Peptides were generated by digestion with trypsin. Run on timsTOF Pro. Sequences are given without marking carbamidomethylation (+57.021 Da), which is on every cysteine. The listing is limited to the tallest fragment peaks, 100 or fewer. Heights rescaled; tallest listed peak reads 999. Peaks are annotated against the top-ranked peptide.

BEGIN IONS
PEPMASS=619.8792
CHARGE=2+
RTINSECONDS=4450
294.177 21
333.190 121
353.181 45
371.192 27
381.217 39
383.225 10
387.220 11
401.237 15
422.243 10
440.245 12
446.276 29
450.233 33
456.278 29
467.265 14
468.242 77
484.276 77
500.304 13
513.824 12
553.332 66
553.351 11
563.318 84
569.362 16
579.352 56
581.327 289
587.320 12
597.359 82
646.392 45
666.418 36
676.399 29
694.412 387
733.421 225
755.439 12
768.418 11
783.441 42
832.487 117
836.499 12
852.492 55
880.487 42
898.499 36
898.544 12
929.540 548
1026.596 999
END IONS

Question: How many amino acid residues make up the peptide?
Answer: It has 11 residues.

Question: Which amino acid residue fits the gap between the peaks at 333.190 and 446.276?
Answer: The two peaks differ by 113.086; this matches leucine or isoleucine (L/I), residue mass 113.084.

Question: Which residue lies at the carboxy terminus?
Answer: Lysine, K.

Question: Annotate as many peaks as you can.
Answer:
- y9, 1026.60
- y8, 929.54
- internal PPVSSI, 581.33
- y6, 733.42
- y2, 333.19
- y7, 832.49
- internal PVSSII, 597.36
- internal PVSSI, 484.28
- internal PPVSS, 468.24
- y5, 646.39
- y3, 446.28
- internal PVSS, 371.19
- internal SSII, 401.24
- internal VSSI, 387.22

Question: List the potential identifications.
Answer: IVPPVSSIIWK
Certainty: high, 99%

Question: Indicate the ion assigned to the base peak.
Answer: At m/z 1026.596 the ion is y9, which denotes the last 9 residues (PPVSSIIWK), charge 1+.

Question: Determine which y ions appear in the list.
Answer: y2, y3, y5, y6, y7, y8 and y9.